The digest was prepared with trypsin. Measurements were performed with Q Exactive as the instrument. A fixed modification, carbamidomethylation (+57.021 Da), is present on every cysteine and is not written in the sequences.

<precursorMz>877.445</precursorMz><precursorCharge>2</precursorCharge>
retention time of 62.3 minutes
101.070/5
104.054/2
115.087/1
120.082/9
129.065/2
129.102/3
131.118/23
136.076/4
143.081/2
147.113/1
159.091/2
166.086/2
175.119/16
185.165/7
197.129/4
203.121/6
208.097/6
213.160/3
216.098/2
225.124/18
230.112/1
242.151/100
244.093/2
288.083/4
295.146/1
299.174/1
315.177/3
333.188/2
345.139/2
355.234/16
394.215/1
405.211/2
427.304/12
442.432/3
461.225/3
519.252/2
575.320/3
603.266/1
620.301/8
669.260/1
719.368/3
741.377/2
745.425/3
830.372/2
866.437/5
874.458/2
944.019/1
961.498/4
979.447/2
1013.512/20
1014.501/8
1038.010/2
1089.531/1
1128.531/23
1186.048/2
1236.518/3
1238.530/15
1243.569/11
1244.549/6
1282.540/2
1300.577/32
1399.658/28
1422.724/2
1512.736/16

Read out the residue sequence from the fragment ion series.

With m/z 877.445 and charge 2+, the precursor has a neutral mass of 1752.875 Da.

Reading the y ions from the C-terminus, with water plus a proton (19.018) as the start:
y1 175.119: +156.101 = R
y3 405.211: +230.092 = a mass that would fit E + T, or M + V
y4 519.252: +114.041 = N
y5 620.301: +101.049 = T
y6 719.368: +99.067 = V
y7 866.437: +147.069 = F
y8 1013.512: +147.075 = F
y9 1128.531: +115.019 = D
y10 1243.569: +115.038 = D
y11 1300.577: +57.008 = G
y12 1399.658: +99.081 = V
y13 1512.736: +113.078 = L/I
How far from the last y ion to MH+? 241.15 = a mass that would fit L/I + Q

Beginning at a proton (1.007), read the b ions from the N-terminus:
b2 242.151: +241.144 = a mass that would fit L/I + Q
b3 355.234: +113.083 = L/I
b? 741.377: +386.143 = an unread stretch

Together the steps give {241.144}LVGDDFFVTN{230.092}R, with each open stretch written as its mass. Leu and Ile weigh the same, so both are written L.

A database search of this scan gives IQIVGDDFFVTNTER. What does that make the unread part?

IQ weighs 241.143, for the gap of 241.144.
TE weighs 230.090, for the gap of 230.092.
Its calculated mass is 1752.868 Da, and the precursor gives 1752.875.

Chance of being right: 0.99
Identified fragments:
- 101.070: imm(Q)
- 120.082: imm(F)
- 175.119: y1
- 185.165: int IV-28
- 213.160: int IV
- 216.098: int TN
- 225.124: b2-17
- 242.151: b2
- 288.083: int GDD
- 295.146: int FF
- 345.139: int NTE
- 355.234: b3
- 394.215: int FFV
- 405.211: y3
- 519.252: y4
- 603.266: y5-17
- 620.301: y5
- 719.368: y6
- 741.377: b7
- 866.437: y7
- 1013.512: y8
- 1128.531: y9
- 1243.569: y10
- 1300.577: y11
- 1399.658: y12
- 1512.736: y13